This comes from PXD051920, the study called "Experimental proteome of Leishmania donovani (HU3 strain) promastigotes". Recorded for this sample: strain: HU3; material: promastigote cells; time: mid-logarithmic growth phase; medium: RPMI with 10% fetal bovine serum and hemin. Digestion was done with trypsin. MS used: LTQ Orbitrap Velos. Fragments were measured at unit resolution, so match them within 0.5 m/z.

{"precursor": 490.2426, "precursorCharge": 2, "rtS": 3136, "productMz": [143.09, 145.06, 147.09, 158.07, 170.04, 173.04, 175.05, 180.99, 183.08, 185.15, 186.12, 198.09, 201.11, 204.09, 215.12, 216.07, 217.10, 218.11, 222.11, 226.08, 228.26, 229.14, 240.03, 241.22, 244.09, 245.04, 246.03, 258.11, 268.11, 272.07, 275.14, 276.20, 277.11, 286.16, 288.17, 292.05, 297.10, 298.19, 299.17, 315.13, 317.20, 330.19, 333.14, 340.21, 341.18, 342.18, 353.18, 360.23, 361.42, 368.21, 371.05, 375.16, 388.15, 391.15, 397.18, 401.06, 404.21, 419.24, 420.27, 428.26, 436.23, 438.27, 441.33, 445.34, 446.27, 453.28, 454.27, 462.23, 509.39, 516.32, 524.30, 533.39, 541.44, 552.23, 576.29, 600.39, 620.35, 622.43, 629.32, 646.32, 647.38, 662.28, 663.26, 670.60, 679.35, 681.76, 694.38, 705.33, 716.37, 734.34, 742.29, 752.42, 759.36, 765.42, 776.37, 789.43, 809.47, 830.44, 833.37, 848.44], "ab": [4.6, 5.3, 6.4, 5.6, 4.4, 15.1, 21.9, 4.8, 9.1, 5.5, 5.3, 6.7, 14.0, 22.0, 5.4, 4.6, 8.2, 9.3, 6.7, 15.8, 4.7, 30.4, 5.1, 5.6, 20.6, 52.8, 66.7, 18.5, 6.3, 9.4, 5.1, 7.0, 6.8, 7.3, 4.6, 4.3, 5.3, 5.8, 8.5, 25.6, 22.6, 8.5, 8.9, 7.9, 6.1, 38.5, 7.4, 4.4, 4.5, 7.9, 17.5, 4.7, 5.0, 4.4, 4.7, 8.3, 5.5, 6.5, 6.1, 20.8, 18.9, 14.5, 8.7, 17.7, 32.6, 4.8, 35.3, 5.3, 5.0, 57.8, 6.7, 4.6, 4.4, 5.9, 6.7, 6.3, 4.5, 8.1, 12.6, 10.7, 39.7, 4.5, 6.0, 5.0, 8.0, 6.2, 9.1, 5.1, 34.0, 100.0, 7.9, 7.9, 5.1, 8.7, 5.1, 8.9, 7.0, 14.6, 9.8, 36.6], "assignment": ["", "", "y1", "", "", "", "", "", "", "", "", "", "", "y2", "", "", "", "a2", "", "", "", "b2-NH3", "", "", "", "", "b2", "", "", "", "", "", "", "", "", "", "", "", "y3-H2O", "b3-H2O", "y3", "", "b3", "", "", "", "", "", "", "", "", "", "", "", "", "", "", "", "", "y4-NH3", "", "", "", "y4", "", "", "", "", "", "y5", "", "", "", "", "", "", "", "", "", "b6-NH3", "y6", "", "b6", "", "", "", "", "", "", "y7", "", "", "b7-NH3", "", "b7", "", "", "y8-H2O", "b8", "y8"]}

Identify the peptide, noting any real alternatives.
MNSMAQLGK (prob. 99%)

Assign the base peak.
m/z 734.34 = y7; the last 7 residues (SMAQLGK), charge 1+.

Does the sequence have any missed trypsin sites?
Missed sites: 0.

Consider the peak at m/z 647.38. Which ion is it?
m/z 647.38 = y6; the last 6 residues (MAQLGK), charge 1+.

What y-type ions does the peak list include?
y1, y2, y3, y4, y5, y6, y7 and y8.